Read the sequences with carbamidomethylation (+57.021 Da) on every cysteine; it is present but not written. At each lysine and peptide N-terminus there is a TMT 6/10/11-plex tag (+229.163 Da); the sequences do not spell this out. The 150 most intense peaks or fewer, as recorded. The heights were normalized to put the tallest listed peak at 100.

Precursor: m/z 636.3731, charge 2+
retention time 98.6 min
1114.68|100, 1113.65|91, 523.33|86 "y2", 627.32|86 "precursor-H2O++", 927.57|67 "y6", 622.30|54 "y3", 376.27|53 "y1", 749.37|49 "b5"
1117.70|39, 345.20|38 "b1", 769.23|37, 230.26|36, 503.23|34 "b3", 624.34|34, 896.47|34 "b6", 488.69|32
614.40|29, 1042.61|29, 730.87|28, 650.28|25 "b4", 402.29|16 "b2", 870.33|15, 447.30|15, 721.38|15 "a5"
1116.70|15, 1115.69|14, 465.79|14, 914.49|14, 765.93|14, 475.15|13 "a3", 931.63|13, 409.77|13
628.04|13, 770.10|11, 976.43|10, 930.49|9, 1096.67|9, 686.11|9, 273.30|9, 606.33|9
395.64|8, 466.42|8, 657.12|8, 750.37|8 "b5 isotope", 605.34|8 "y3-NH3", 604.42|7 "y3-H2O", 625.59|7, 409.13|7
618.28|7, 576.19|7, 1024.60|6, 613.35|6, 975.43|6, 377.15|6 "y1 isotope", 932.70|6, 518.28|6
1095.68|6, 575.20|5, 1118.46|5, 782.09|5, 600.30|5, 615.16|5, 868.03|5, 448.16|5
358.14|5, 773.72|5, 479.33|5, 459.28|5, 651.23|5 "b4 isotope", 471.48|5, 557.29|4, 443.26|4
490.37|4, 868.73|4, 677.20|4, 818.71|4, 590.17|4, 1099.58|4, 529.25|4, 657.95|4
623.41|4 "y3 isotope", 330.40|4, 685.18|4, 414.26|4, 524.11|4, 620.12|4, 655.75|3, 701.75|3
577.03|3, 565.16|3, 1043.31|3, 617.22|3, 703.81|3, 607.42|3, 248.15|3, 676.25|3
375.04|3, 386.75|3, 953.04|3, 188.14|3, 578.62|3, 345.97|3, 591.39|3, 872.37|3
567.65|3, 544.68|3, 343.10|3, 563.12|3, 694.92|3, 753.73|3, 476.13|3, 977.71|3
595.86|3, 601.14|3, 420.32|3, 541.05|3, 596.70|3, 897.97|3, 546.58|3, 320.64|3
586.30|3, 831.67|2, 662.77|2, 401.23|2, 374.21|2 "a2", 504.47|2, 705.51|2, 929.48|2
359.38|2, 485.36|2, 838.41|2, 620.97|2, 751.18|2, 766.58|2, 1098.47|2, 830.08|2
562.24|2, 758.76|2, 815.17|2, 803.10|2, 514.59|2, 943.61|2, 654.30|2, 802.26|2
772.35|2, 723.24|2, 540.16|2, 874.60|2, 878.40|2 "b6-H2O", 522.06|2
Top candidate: DGTFVFK
Estimated confidence: confident, 99%
Modifications: only the fixed ones; Elemental formula: C55[13C]8H96N10[15N]2O15; Calculated monoisotopic mass: 1270.7327 Da; Mass error: -0.8 ppm; Cleavages seen: 6 of 6; Protein match: CATSPERD/E C-terminal domain-containing protein (PAPYR_2962, A0ABQ8UTP0); Position in protein: 994-1000; Order not fixed by the main ion series: none

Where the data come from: The biological material was derived from Paratrimastix pyriformis. Sample conditions: material: cells; tmt channels: differential centrifugation subcellular fractions (LOPIT). Proteins were proteolysed with trypsin. Peptides were fragmented with CID and the spectra were recorded on Orbitrap Fusion. Fragment tolerance: 0.5 m/z.